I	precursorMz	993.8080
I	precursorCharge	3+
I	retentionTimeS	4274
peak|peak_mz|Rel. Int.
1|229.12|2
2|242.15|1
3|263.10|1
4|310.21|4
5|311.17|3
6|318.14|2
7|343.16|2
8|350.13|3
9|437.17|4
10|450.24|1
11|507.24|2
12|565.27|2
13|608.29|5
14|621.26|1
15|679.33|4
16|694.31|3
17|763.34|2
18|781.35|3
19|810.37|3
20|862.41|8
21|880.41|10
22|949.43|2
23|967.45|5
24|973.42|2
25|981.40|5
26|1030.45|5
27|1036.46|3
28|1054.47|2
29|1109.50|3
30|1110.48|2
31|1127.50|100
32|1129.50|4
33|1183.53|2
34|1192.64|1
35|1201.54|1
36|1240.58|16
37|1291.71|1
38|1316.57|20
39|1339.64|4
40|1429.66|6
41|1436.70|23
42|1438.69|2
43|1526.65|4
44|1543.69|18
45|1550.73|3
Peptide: LQAHDESVSSFDLNPVIPGYMATGSTDK
Conf.: high, 99%
Next best: -
Molecular formula: C129H199N33O46S
Explained intensity: 95%
Bond coverage: 21 of 27
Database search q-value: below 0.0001
Protein match: PWP1 protein (SMACR_04289, A0A8S9A4A9)
Protein's organism: Sordaria macrospora
Order not fixed by the main ion series: L1-Q2, A3-H4, G24-K28
Fragment matches: 229.12 (internal DL), 242.15 (b2), 263.10 (internal FD), 310.21 (internal PVI), 311.17 (internal NPV), 318.14 (internal PGY), 343.16 (internal DLN), 350.13 (internal SFD), 437.17 (internal SSFD), 450.24 (b4), 507.24 (y5), 565.27 (b5), 608.29 (y6), 679.33 (y7), 694.31 (b6), 763.34 (b7-18), 781.35 (b7), 810.37 (y8), 862.41 (b8-18), 880.41 (b8), 949.43 (b9-18), 967.45 (b9), 973.42 (y9), 1030.45 (y10), 1036.46 (b10-18), 1054.47 (b10), 1109.50 (y11-18), 1110.48 (y11-17), 1127.50 (y11), 1183.53 (b11-18), 1201.54 (b11), 1240.58 (y12), 1316.57 (b12), 1339.64 (y13), 1429.66 (b13), 1436.70 (y14), 1526.65 (b14-17), 1543.69 (b14), 1550.73 (y15)

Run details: Sample: Sordaria macrospora. Cleavage enzyme: trypsin.